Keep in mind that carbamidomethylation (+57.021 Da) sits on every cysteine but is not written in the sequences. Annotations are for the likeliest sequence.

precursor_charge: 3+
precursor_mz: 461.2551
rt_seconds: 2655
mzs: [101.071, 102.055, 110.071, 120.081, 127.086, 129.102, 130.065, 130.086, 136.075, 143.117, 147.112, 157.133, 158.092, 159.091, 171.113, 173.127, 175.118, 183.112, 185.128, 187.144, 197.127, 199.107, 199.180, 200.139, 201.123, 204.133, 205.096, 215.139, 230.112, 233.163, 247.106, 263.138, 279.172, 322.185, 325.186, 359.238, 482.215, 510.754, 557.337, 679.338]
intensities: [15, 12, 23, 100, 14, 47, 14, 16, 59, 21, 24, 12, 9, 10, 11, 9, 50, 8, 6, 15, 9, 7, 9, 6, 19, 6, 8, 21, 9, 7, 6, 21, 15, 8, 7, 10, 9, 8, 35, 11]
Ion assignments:
175.118  y1
359.238  y3
557.337  y5
279.172  y5^2+
215.139  b2
158.092  y1-NH3
197.127  b2-H2O
325.186  b3-H2O
187.144  a2
157.133  internal-AI-CO
171.113  internal-PT-CO
185.128  internal-AI
199.107  internal-PT
230.112  internal-TQ
101.071  imm(Q)
120.081  imm(F)
136.075  imm(Y)
Best match: ITQFYTAPTAIR 0.90
PTMs: none; Formula: C64H100N16O18; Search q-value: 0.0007

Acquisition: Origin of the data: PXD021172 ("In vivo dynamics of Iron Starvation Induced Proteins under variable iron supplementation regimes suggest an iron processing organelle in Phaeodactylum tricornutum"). The sample comes from Phaeodactylum tricornutum. The sample: material: cells. Protein cleavage by trypsin. Spectra from Q Exactive Plus.